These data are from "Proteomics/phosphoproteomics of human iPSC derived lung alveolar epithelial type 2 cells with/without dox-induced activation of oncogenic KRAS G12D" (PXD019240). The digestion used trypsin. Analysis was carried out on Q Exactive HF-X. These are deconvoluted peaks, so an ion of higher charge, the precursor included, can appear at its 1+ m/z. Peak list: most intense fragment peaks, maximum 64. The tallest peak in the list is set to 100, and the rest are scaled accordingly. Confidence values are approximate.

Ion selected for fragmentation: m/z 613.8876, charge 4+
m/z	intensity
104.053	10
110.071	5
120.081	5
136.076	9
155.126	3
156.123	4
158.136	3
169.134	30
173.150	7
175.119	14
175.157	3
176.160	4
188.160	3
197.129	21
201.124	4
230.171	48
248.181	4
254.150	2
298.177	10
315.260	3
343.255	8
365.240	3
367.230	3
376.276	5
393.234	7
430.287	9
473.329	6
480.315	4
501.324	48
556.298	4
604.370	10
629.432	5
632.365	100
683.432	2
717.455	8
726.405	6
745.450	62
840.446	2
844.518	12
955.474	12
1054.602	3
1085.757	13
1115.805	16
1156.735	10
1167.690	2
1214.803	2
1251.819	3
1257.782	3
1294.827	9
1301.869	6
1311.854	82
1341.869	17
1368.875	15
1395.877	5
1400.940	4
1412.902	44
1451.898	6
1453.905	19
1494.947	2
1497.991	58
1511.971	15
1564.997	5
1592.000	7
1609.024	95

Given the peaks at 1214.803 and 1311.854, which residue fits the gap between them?
Spacing 97.051 -> proline (P), residue mass 97.053.

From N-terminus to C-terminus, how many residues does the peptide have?
Its length is 16 residues.

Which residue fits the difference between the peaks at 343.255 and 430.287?
Delta = 87.032; match: serine (S) (residue mass 87.032).

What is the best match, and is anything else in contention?
(tmt)-LSAMLVPVTPEVK(tmt)PK(tmt)R
Certainty: 99%
Other candidates: none close

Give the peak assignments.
[(104.05, "M immonium"), (169.13, "VP-28 internal"), (175.12, "y1"), (197.13, "VP internal"), (201.12, "VT internal"), (230.17, "tag ion"), (298.18, "PVT internal"), (315.26, "a1"), (343.26, "b1"), (430.29, "b2"), (473.33, "a3"), (501.32, "b3"), (604.37, "a4"), (629.43, "y3"), (632.37, "b4"), (683.43, "PEVK(tmt) internal"), (717.46, "a5"), (745.45, "b5"), (844.52, "b6"), (1085.76, "y5"), (1214.80, "y6"), (1294.83, "y7-17"), (1311.85, "y7"), (1395.88, "y8-17"), (1412.90, "y8"), (1494.95, "y9-17"), (1511.97, "y9"), (1592.00, "y10-17"), (1609.02, "y10")]